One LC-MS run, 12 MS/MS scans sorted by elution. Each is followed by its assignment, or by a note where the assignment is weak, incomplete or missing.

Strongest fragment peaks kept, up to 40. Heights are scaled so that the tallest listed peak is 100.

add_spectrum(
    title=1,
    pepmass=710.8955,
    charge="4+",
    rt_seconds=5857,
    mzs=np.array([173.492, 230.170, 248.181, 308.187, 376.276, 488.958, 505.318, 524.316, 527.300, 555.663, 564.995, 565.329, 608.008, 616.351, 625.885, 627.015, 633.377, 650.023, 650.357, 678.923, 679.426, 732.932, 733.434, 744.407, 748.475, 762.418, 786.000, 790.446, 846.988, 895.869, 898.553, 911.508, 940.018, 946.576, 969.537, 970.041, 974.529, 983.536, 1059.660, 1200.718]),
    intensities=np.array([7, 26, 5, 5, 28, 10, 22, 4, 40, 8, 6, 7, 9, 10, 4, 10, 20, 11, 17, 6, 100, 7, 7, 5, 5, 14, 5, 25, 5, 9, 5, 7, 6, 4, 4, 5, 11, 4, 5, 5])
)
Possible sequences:
1. (tmt)-VK(tmt)LEQH(cam)VDDLEGSLEQEK(tmt) (70%)
Fragment assignments: 376.276 = y1, 505.318 = y2, 633.377 = y3, 762.418 = y4, 625.885 = b6++, 732.932 = b8++, 488.958 = b8+++, 790.446 = b9++, 527.300 = b9+++, 846.988 = b10++, 564.995 = b10+++, 911.508 = b11++, 608.008 = b11+++, 940.018 = b12++, 627.015 = b12+++, 983.536 = b13++, 616.351 = y3-NH3, 308.187 = y3-H2O++, 744.407 = y4-H2O, 974.529 = b13-H2O++, 230.170 = cleaved tag, 565.329 = b10+++ iso1, 733.434 = b8++ iso1

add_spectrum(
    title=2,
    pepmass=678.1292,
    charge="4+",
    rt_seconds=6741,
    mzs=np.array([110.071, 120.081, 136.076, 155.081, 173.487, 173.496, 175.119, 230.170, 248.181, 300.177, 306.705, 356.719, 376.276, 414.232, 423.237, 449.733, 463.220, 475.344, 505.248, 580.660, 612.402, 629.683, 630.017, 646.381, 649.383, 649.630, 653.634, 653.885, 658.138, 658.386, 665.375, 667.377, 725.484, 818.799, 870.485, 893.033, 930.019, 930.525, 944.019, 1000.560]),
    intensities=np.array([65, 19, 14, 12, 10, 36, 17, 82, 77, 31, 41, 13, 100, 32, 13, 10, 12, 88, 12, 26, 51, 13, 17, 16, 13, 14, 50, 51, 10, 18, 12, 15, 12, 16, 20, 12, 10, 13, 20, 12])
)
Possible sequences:
1. (tmt)-GRSS(ph)LDLDK(tmt)TPEFLHVK(tmt) (65%)
2. (tmt)-GRS(ph)SLDLDK(tmt)TPEFLHVK(tmt) (30%)
The fragments leave the site open.
Fragment assignments (best match): 376.276 = y1, 475.344 = y2, 612.402 = y3, 306.705 = y3++, 725.484 = y4, 893.033 = y11++, 463.220 = b6++, 300.177 = b4-H3PO4++, 356.719 = b5-H3PO4++, 414.232 = b6-H3PO4++, 870.485 = b12-H3PO4++, 944.019 = b13-H3PO4++, 1000.560 = b14-H3PO4++, 653.634 = precursor-H3PO4++++, 110.071 = immonium H, 120.081 = immonium F, 230.170 = cleaved tag, 653.885 = precursor-H3PO4++++ iso1

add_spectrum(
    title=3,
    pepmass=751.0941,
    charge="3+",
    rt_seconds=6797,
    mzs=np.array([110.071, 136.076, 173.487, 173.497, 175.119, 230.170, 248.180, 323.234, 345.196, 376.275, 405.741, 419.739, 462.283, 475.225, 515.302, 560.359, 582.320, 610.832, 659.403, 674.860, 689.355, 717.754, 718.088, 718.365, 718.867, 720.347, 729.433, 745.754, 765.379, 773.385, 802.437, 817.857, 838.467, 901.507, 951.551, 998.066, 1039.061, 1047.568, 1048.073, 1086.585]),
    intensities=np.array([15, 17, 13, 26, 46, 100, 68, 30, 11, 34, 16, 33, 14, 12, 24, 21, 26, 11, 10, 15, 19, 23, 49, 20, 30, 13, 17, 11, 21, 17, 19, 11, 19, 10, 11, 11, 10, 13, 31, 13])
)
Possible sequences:
1. (tmt)-GK(succ)LTYTQQLEDLK(tmt)R (35%)
Fragment assignments: 175.119 = y1, 323.234 = y3++, 515.302 = b2, 729.433 = b4, 136.076 = immonium Y, 230.170 = cleaved tag

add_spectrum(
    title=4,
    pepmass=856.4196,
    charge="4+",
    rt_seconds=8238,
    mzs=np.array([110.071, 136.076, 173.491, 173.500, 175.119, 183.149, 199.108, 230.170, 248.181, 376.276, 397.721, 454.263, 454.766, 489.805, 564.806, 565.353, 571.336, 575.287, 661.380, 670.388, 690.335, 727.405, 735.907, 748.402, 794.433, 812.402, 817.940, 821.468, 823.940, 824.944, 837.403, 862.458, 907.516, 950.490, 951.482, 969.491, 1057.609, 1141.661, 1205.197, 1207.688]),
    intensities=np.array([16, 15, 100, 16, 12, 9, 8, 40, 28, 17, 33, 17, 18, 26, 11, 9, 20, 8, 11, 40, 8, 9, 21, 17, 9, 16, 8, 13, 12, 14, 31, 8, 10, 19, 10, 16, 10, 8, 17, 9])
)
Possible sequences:
1. (tmt)-YK(tmt)VEYPTMYSTDPEN(deam)GHLFNC(cam)IQR as its M+1 isotope (90%)
Fragment assignments: 175.119 = y1, 690.335 = y5, 837.403 = y6, 950.490 = y7, 489.805 = b4++, 1141.661 = b5, 571.336 = b5++, 670.388 = b7++, 735.907 = b8++, 661.380 = b7-H2O++, 110.071 = immonium H, 136.076 = immonium Y, 230.170 = cleaved tag

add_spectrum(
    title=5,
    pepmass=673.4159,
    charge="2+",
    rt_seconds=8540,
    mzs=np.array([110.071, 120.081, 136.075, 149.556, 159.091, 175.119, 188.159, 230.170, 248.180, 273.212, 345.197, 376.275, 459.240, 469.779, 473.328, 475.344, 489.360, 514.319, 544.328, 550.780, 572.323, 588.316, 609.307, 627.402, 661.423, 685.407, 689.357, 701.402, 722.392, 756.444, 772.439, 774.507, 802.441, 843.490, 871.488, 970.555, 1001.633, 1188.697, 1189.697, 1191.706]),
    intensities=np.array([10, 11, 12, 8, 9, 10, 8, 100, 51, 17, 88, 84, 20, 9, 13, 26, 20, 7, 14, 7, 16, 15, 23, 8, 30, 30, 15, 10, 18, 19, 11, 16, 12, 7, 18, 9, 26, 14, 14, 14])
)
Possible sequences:
1. (tmt)-N(deam)NILWVK(tmt) (99%)
Fragment assignments: 376.275 = y1, 475.344 = y2, 661.423 = y3, 774.507 = y4, 1001.633 = y6, 345.197 = b1, 459.240 = b2, 572.323 = b3, 685.407 = b4, 871.488 = b5, 970.555 = b6, 544.328 = a3, 843.490 = a5, 159.091 = immonium W, 230.170 = cleaved tag

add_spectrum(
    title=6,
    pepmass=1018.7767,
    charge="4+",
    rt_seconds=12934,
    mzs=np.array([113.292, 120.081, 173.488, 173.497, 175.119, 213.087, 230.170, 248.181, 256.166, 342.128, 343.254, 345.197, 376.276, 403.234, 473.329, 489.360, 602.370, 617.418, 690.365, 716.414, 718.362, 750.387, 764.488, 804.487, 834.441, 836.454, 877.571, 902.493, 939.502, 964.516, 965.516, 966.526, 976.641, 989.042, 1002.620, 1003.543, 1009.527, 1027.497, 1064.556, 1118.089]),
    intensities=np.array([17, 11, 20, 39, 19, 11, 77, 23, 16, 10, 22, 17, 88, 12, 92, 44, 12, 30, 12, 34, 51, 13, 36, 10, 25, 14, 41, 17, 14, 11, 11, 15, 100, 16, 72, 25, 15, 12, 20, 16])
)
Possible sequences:
1. (tmt)-DPFEPPDAPDK(tmt)PIVEEVTSNSM(ox)VVTWNEPK(tmt) as its M+1 isotope (85%)
Fragment assignments: 376.276 = y1, 473.329 = y2, 602.370 = y3, 716.414 = y4, 902.493 = y5, 1003.543 = y6, 345.197 = b1, 718.362 = b4, 1027.497 = b7, 834.441 = b11++, 939.502 = b13++, 989.042 = b14++, 1118.089 = b16++, 690.365 = a4, 120.081 = immonium F, 230.170 = cleaved tag

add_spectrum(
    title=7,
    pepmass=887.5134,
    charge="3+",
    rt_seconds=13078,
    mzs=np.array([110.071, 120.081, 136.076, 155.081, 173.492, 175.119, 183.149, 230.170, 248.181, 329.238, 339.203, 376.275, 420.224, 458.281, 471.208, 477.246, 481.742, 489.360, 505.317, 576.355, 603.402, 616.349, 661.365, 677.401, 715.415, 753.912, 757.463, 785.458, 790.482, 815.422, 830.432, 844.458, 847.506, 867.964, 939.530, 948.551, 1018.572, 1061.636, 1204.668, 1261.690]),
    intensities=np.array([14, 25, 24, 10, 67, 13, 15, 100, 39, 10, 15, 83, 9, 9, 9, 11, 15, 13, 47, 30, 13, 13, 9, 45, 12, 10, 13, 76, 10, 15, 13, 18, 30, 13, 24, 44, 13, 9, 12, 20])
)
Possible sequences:
1. (tmt)-VLDK(succ)PGPPAGPLQITGLTAEK(tmt) (90%)
Fragment assignments: 376.275 = y1, 505.317 = y2, 576.355 = y3, 677.401 = y4, 339.203 = y4++, 790.482 = y5, 847.506 = y6, 948.551 = y7, 1061.636 = y8, 329.238 = b1, 785.458 = b4, 939.530 = b6, 1204.668 = b9, 1261.690 = b10, 1018.572 = b7-H2O, 757.463 = a4, 155.081 = internal PG, 420.224 = internal PGPPA, 477.246 = internal PGPPAG, 230.170 = cleaved tag

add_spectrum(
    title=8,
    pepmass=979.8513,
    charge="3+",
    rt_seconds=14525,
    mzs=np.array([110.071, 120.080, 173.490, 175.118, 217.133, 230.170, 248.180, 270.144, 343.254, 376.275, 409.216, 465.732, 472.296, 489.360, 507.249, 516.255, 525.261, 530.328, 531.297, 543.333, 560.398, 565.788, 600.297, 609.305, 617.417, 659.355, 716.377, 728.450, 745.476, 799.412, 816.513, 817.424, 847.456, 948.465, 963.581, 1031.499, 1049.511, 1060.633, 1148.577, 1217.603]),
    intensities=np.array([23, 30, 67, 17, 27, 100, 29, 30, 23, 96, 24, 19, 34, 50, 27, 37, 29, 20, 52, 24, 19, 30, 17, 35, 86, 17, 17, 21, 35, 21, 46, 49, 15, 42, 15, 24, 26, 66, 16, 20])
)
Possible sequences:
1. (tmt)-VSN(deam)GAGTMTVSLVADENPFAQGALK(tmt) as its M+1 isotope (90%)
Fragment assignments: 376.275 = y1, 489.360 = y2, 560.398 = y3, 617.417 = y4, 745.476 = y5, 816.513 = y6, 963.581 = y7, 1060.633 = y8, 531.297 = b3, 659.355 = b5, 716.377 = b6, 817.424 = b7, 948.465 = b8, 1049.511 = b9, 1148.577 = b10, 728.450 = y5-NH3, 799.412 = b7-H2O, 1031.499 = b9-H2O, 1217.603 = b11-H2O, 120.080 = immonium F, 230.170 = cleaved tag

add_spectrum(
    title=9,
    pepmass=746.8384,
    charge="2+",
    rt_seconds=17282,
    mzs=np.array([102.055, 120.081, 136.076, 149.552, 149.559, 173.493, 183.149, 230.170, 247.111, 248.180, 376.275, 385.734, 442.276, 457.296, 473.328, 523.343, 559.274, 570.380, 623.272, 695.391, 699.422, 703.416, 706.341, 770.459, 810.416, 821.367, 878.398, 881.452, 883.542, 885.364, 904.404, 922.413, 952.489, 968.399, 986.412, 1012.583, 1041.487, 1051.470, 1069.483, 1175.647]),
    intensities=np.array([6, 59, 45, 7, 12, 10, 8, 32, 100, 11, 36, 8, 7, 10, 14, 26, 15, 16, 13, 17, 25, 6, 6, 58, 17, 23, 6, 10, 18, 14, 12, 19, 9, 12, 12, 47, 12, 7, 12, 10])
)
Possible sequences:
1. (tmt)-M(ox)MDFDTFLPM (35%)
2. (tmt)-MM(ox)DFDTFLPM (30%)
The fragments leave the site open.
Fragment assignments (best match): 247.111 = y2, 623.272 = b3, 885.364 = b5, 986.412 = b6, 559.274 = b3-CH4SO, 706.341 = b4-CH4SO, 821.367 = b5-CH4SO, 922.413 = b6-CH4SO, 968.399 = b6-H2O, 1069.483 = b7-CH4SO, 120.081 = immonium F, 230.170 = cleaved tag

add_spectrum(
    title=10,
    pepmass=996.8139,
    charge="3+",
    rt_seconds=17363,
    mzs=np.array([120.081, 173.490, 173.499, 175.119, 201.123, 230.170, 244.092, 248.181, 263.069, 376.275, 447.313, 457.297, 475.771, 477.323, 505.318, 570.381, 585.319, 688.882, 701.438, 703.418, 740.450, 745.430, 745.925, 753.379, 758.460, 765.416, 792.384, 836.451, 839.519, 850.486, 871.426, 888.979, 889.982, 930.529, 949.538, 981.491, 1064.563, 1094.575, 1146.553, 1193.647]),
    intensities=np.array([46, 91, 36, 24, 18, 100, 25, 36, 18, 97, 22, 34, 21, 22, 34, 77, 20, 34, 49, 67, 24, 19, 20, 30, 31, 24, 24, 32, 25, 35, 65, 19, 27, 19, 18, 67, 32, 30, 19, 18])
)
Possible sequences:
1. (tmt)-MFTSGIDLVDM(ox)ASDIFQPQGEDVAR as its M+1 isotope (90%)
Fragment assignments: 175.119 = y1, 871.426 = y8, 1146.553 = y10, 753.379 = b5, 981.491 = b7, 1094.575 = b8, 1193.647 = b9, 120.081 = immonium F, 230.170 = cleaved tag

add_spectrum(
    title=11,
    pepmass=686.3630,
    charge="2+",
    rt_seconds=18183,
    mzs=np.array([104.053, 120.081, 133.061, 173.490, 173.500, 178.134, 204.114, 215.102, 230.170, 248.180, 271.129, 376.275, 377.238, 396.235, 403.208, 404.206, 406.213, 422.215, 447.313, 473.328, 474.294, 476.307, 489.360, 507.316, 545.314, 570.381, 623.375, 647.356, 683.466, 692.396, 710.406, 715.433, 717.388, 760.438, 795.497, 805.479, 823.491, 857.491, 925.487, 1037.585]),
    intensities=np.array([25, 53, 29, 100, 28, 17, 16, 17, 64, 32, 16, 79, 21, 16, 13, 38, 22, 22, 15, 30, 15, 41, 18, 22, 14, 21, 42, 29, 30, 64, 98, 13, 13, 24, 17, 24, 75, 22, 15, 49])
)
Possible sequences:
1. (tmt)-FVFSLVDAMN (99%)
Fragment assignments: 133.061 = y1, 377.238 = b1, 476.307 = b2, 623.375 = b3, 710.406 = b4, 823.491 = b5, 1037.585 = b7, 692.396 = b4-H2O, 805.479 = b5-H2O, 795.497 = a5, 215.102 = internal VD, 104.053 = immonium M, 120.081 = immonium F, 230.170 = cleaved tag

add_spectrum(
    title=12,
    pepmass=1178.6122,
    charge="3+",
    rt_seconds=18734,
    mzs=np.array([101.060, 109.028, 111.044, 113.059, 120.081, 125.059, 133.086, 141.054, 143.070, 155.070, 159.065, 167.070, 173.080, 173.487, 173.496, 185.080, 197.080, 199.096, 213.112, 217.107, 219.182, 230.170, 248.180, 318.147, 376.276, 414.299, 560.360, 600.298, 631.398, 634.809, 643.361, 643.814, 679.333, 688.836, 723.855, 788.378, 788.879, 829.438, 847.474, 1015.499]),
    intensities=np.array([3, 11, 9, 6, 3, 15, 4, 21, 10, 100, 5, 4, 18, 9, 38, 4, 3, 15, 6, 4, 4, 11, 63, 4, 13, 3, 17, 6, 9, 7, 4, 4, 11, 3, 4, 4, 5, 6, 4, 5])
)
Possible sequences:
1. (tmt)-AENVWGETTSAAELLVLLEDTDVTDAPSK(tmt) as its M+1 isotope (90%)
Fragment assignments: 376.276 = y1, 560.360 = y3, 631.398 = y4, 847.474 = y6, 643.361 = b4, 829.438 = b5, 1015.499 = b7, 230.170 = cleaved tag

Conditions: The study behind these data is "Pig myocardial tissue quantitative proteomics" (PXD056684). Sample: Sus scrofa domesticus. Recorded for this sample: strain: Large White; material: myocardial tissue. Peptides were produced with trypsin as the protease. The fragmentation method was HCD, and the measurements were made on Orbitrap Fusion.